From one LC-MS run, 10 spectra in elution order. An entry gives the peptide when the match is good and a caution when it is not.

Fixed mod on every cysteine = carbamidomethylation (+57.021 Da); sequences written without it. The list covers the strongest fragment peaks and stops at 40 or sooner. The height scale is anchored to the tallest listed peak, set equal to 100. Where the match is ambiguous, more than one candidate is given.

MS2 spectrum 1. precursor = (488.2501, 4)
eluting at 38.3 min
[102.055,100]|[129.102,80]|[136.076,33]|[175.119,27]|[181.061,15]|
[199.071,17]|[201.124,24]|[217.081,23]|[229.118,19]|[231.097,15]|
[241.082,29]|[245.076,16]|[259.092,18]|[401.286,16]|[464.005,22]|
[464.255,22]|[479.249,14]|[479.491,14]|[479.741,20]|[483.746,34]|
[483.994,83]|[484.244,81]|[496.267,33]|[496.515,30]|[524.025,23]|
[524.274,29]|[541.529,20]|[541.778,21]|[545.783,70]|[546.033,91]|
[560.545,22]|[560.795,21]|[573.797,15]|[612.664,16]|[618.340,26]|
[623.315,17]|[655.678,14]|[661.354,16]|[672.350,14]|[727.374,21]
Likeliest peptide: QYAKEYDHQEKELIR, 0.60
Labelled peaks: [(102.06, "imm. E"), (136.08, "imm. Y"), (175.12, "y1+"), (401.29, "y3+"), (483.75, "p-H2O++++"), (483.99, "p-NH3++++"), (484.24, "p-NH3++++ isotope")]

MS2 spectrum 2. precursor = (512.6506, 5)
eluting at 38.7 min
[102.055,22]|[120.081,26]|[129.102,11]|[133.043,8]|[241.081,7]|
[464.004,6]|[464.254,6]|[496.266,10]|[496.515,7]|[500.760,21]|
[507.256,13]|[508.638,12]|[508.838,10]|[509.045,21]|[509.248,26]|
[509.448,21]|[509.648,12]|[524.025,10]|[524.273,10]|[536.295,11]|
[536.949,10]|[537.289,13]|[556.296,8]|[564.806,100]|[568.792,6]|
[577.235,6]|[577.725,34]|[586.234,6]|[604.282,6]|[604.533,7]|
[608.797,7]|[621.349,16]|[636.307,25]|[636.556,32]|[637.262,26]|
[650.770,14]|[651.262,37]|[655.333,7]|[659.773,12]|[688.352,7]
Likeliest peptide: QCAHVCRSDGFIGGQCRGPLRK, 0.90
Labelled peaks: [(120.08, "imm. F"), (129.10, "y1-H2O+"), (133.04, "imm. C(cam)"), (509.05, "p-H2O^5"), (509.25, "p-NH3^5"), (509.45, "p-NH3^5 isotope"), (509.65, "p-NH3^5 2nd isotope"), (536.30, "y9++"), (556.30, "y10-NH3++"), (564.81, "y10++"), (577.24, "b10-H2O++"), (577.73, "b10-NH3++"), (586.23, "b10++"), (621.35, "y11++"), (650.77, "b11-H2O++"), (651.26, "b11-NH3++"), (655.33, "y17+++"), (659.77, "b11++"), (688.35, "y18+++")]

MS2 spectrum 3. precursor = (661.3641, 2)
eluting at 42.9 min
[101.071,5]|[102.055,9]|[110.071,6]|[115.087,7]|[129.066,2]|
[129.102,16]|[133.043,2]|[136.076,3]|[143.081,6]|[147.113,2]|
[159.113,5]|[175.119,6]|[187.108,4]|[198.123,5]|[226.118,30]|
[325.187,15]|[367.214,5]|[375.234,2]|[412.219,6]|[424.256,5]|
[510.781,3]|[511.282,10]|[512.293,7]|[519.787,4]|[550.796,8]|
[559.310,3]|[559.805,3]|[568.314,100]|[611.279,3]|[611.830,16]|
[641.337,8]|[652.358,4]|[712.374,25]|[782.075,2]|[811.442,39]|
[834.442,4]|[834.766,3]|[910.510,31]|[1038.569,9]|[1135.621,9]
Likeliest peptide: VSPQVVAEHTVR, 0.99
Labelled peaks: [(101.07, "imm. Q"), (102.06, "imm. E"), (110.07, "imm. H"), (159.11, "a2+"), (175.12, "y1+"), (187.11, "b2+"), (198.12, "internal-PQ-CO"), (226.12, "internal-PQ"), (325.19, "internal-PQV"), (375.23, "y3+"), (412.22, "b4+"), (424.26, "internal-PQVV"), (510.78, "y9-H2O++"), (511.28, "b5+"), (512.29, "y4+"), (519.79, "y9++"), (559.31, "y10-H2O++"), (559.81, "y10-NH3++"), (568.31, "y10++"), (611.83, "y11++"), (641.34, "y5+"), (652.36, "p-H2O++"), (712.37, "y6+"), (811.44, "y7+"), (910.51, "y8+"), (1038.57, "y9+"), (1135.62, "y10+")]

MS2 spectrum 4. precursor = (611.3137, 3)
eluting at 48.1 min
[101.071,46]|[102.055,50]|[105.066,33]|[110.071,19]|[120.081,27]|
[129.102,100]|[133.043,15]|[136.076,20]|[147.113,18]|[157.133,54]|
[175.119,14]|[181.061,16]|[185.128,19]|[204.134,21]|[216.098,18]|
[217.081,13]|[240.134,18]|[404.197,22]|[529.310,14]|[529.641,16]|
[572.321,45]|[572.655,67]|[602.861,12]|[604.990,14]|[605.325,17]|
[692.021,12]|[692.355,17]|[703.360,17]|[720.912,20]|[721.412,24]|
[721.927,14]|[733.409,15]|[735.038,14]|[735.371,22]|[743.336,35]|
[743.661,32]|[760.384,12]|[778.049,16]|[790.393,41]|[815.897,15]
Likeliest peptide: ALQKIMDNQSEQLEGK, 0.90
Labelled peaks: [(101.07, "imm. Q"), (102.06, "imm. E"), (129.10, "y1-H2O+"), (147.11, "y1+"), (157.13, "a2+"), (185.13, "b2+"), (204.13, "y2+"), (703.36, "y6+"), (790.39, "y7+"), (815.90, "y14-NH3++")]

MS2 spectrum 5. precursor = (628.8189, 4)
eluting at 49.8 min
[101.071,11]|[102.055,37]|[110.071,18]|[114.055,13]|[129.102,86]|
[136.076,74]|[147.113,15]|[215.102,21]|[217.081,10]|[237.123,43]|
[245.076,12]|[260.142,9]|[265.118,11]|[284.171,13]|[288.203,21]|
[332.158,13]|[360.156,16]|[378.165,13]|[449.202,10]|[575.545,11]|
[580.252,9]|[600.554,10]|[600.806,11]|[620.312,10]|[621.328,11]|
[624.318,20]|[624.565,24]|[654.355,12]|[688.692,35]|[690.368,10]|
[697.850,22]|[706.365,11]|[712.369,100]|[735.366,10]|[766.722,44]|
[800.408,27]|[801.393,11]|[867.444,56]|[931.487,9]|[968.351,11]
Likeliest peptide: (ac)-ATYAAMKPNKPGLEESQEQIHK, 0.90
Labelled peaks: [(101.07, "imm. Q"), (102.06, "imm. E"), (110.07, "imm. H"), (114.06, "b1+"), (129.10, "y1-H2O+"), (136.08, "imm. Y"), (147.11, "y1+"), (215.10, "b2+"), (217.08, "internal-ES"), (237.12, "internal-TY-CO"), (260.14, "internal-MK"), (265.12, "internal-TY"), (284.17, "y2+"), (360.16, "b3-H2O+"), (378.17, "b3+"), (449.20, "b4+"), (600.55, "y21++++"), (600.81, "y21++++ isotope"), (620.31, "b17+++"), (621.33, "y16+++"), (624.32, "p-H2O++++"), (624.57, "p-NH3++++"), (654.36, "y5+"), (688.69, "y18+++"), (697.85, "y12++"), (712.37, "y19+++"), (766.72, "y20+++"), (800.41, "y21+++"), (867.44, "y15++"), (931.49, "y16++")]

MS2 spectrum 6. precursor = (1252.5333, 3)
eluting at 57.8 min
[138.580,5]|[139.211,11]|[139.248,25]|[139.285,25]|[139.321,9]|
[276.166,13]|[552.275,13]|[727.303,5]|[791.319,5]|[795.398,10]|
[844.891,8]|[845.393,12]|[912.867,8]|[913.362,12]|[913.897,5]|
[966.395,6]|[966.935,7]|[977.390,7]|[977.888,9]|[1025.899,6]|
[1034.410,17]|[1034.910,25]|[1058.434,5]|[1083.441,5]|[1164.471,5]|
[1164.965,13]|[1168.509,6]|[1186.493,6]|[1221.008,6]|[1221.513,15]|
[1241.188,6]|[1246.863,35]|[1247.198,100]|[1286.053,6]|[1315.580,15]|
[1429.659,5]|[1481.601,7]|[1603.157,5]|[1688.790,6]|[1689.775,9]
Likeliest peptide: EREEEQQEQHEEQDENPYIFEEDKDFETR, 0.90
Labelled peaks: [(276.17, "y2+"), (552.28, "y4+"), (791.32, "b12++"), (795.40, "y6+"), (844.89, "y13++"), (845.39, "y13++ isotope"), (912.87, "b14++"), (913.36, "b14++ isotope"), (977.39, "b15++"), (977.89, "b15++ isotope"), (1025.90, "b16-NH3++"), (1034.41, "b16++"), (1034.91, "b16++ isotope"), (1058.43, "b8+"), (1164.47, "b18++"), (1164.97, "b18++ isotope"), (1168.51, "y9+"), (1186.49, "b9+"), (1221.01, "b19++"), (1221.51, "b19++ isotope"), (1246.86, "p-NH3+++"), (1247.20, "p-NH3+++ isotope"), (1315.58, "y10+"), (1688.79, "y13+")]

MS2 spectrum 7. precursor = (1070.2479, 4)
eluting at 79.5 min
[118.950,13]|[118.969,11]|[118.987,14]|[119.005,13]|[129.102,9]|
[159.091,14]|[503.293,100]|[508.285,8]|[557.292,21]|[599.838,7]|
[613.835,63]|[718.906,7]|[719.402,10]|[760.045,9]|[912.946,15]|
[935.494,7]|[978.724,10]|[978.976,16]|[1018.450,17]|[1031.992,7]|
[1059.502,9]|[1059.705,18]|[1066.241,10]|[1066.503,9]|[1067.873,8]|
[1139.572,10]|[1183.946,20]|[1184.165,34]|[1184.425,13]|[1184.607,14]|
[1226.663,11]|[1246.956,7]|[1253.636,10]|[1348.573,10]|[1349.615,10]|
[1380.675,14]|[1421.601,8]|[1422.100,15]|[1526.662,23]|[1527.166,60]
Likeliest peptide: GVTHLKPGDHALPIFTGECGECTYCKSEESNLCELLR, 0.60
Labelled peaks: [(129.10, "a2+"), (508.29, "b5+"), (557.29, "b11++"), (613.84, "b12++"), (718.91, "b14++"), (719.40, "b14++ isotope"), (1226.66, "b12+"), (1349.62, "y11+"), (1421.60, "y23++"), (1422.10, "y23++ isotope"), (1526.66, "y25++"), (1527.17, "y25++ isotope")]

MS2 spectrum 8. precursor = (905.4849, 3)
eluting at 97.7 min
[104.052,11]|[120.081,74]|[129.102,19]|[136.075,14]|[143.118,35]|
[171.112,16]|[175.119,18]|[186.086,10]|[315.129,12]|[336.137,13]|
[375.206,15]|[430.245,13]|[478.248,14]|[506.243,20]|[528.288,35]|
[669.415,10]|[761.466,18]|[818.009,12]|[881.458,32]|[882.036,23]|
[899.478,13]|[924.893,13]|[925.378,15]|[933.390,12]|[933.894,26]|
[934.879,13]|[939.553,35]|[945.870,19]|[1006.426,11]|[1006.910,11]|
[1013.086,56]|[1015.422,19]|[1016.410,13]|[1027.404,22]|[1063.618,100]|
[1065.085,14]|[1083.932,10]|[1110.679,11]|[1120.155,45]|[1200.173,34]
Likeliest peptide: AGGECLTFDQLALRAPLGQNTVLLR as its M+1 isotope, 0.90
Labelled peaks: [(120.08, "imm. F"), (143.12, "internal-LG-CO"), (171.11, "internal-LG"), (175.12, "y1+"), (186.09, "b3+"), (315.13, "b4+"), (669.42, "y12++"), (761.47, "y14++"), (818.01, "y15++"), (882.04, "y16++"), (899.48, "p-NH3+++"), (933.39, "b9-H2O+"), (939.55, "y17++"), (1013.09, "y18++"), (1063.62, "y19++"), (1110.68, "y10+"), (1120.16, "y20++"), (1200.17, "y21++")]

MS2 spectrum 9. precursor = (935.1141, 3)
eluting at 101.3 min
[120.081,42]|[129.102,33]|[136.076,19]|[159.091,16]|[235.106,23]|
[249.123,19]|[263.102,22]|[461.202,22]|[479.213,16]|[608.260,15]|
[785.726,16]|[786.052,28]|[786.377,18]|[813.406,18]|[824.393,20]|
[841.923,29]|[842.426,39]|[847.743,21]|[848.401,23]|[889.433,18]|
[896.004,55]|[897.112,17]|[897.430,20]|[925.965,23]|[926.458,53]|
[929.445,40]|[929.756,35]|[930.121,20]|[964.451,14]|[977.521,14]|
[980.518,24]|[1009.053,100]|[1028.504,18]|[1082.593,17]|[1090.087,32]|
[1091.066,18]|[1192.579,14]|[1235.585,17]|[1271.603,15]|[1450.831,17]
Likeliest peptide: DFADGELKDELFCIRFPSIENCK, 0.60
Labelled peaks: [(120.08, "imm. F"), (129.10, "y1-H2O+"), (235.11, "a2+"), (263.10, "b2+"), (842.43, "y13++"), (847.74, "y21+++"), (929.45, "p-NH3+++"), (964.45, "y15++"), (1028.50, "y16++"), (1235.59, "y20++")]

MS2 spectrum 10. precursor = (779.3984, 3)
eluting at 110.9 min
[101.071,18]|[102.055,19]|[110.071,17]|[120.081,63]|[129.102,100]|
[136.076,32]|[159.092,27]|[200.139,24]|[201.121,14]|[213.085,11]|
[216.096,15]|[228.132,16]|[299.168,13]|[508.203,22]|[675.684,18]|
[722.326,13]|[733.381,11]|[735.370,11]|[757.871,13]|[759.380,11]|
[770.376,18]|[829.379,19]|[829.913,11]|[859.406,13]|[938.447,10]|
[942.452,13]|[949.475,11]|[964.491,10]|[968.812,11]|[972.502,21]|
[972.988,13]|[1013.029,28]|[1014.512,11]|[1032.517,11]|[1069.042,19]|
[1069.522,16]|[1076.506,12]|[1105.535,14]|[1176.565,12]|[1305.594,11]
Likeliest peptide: AKSDALFKAVEAYLLAHPDYN, 0.90
Labelled peaks: [(102.06, "imm. E"), (110.07, "imm. H"), (120.08, "imm. F"), (136.08, "imm. Y"), (200.14, "b2+"), (508.20, "y4+"), (733.38, "b7+"), (829.38, "y7+"), (942.45, "y8+"), (1069.04, "y19++"), (1105.54, "y9+"), (1176.57, "y10+"), (1305.59, "y11+")]

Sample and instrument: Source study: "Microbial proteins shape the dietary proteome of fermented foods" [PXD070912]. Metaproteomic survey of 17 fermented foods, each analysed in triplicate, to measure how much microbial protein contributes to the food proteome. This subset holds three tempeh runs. Conditions of this sample: material: tempeh; extract: SDS lysate, S-Trap tryptic peptides. The sample was digested using trypsin. Tandem mass spectra were obtained on Orbitrap Exploris 480 by means of HCD fragmentation.